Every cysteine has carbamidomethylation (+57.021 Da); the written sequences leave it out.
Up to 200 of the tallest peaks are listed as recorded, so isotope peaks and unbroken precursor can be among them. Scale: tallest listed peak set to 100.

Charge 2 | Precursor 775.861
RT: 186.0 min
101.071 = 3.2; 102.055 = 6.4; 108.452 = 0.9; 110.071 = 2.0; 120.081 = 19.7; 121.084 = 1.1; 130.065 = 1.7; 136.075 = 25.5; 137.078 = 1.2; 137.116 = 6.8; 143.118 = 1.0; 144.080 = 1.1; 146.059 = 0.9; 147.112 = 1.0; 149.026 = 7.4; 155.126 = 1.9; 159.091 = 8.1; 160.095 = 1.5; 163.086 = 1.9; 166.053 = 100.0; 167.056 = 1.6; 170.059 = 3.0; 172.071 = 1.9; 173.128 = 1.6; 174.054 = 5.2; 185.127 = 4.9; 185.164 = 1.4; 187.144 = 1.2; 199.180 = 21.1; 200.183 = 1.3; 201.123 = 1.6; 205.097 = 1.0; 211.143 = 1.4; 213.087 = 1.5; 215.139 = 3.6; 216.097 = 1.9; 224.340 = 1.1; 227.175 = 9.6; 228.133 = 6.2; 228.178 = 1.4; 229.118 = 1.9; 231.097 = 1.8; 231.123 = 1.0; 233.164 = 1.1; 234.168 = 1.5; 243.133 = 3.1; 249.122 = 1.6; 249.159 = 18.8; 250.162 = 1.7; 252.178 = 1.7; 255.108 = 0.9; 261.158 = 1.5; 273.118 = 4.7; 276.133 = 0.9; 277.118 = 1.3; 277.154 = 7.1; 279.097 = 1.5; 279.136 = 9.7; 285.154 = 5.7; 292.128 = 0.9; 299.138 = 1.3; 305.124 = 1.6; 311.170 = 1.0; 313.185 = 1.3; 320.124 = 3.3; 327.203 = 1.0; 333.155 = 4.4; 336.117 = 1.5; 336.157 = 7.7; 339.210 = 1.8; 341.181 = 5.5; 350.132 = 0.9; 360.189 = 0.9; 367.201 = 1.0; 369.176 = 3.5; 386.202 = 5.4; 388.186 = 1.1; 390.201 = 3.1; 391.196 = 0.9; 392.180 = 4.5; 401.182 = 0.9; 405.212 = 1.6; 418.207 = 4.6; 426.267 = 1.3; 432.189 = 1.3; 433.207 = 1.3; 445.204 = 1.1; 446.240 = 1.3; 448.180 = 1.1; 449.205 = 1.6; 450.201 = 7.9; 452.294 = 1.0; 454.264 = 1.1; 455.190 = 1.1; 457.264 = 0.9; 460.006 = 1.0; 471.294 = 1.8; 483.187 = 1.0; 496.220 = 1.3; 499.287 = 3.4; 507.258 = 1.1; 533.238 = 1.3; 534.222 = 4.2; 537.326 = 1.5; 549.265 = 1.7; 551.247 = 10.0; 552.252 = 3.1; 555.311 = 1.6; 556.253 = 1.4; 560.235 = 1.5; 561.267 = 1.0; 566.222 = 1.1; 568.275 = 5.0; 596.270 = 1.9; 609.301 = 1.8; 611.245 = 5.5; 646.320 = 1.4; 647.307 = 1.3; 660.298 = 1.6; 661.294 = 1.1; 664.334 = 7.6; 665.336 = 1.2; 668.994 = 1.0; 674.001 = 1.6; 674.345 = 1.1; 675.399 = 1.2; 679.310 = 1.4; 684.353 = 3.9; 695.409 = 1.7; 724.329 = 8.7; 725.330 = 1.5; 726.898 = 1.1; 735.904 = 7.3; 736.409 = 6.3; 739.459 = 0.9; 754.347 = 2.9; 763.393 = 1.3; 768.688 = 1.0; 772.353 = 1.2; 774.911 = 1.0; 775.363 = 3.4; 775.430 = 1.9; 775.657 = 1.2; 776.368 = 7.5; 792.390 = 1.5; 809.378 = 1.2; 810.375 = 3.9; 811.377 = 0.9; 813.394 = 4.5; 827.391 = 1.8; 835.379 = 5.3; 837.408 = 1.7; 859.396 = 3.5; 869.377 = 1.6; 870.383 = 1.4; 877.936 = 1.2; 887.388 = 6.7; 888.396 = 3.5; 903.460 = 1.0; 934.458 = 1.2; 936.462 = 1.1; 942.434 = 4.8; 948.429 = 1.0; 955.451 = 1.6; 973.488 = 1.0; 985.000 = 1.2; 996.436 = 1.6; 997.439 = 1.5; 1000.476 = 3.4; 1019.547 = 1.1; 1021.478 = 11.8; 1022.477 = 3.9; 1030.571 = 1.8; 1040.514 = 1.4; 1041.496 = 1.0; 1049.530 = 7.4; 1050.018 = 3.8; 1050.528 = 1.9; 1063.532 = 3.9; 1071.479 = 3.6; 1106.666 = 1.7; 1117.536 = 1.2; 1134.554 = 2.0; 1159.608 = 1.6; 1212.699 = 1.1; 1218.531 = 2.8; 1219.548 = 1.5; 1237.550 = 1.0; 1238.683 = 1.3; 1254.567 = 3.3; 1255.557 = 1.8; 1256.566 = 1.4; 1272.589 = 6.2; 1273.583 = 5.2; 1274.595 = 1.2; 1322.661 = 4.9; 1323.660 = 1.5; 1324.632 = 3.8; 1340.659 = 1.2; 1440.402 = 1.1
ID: LYDGFQYLTNGIM[Oxidation]
ID confidence: 99%
Formula: C71H103N15O22S
Theoretical neutral mass: 1549.7123 Da
Share of listed intensity explained: 52%
Protein: Phosphatidylinositol 4-kinase beta (PI4KB, Q9UBF8)
Peak identities: 101.071 (immonium Q), 102.055 (y1-CH4SO), 120.081 (immonium F), 121.084 (immonium F 13C), 136.075 (immonium Y), 137.078 (immonium Y 13C), 166.053 (y1), 167.056 (y1 13C), 172.071 (internal NG), 205.097 (internal GF), 215.139 (y2-CH4SO), 216.097 (internal TN), 249.159 (a2), 250.162 (a2 13C), 255.108 (internal TNG-H2O), 273.118 (internal TNG), 276.133 (internal FQ), 277.154 (b2), 279.097 (internal YD), 279.136 (y2), 285.154 (internal NGI), 292.128 (internal QY), 320.124 (internal DGF), 333.155 (internal GFQ), 336.117 (internal YDG), 336.157 (y3), 386.202 (y4-CH4SO), 392.180 (b3), 405.212 (internal QYL), 432.189 (y4-H2O), 448.180 (internal DGFQ), 449.205 (b4), 450.201 (y4), 483.187 (internal YDGF), 496.220 (internal GFQY), 533.238 (y5-H2O), 534.222 (y5-NH3), 551.247 (y5), 552.252 (y5 13C), 568.275 (a5), 596.270 (b5), 646.320 (y6-H2O), 647.307 (y6-NH3), 664.334 (y6), 665.336 (y6 13C), 724.329 (b6), 725.330 (b6 13C), 763.393 (y7-CH4SO), 809.378 (y7-H2O), 810.375 (y7-NH3), 811.377 (y7-NH3 13C), 827.391 (y7), 859.396 (a7), 869.377 (b7-H2O), 870.383 (b7-H2O 13C), 887.388 (b7), 888.396 (b7 13C), 955.451 (y8), 1000.476 (b8), 1254.567 (b11-H2O), 1272.589 (b11), 1273.583 (b11 13C), 1274.595 (b11 13C2)

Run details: Biological source: Homo sapiens. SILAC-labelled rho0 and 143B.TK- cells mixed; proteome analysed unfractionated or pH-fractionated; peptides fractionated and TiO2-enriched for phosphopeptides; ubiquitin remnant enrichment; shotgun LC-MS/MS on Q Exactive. The sample: material: cells; strain: 143B.TK- and its rho0 derivative (mixed); method: SILAC labelling, Q Exactive; silac mix: rho0 cells versus parental 143B.TK- cells; fraction: pH 5. Fragmentation mode: HCD.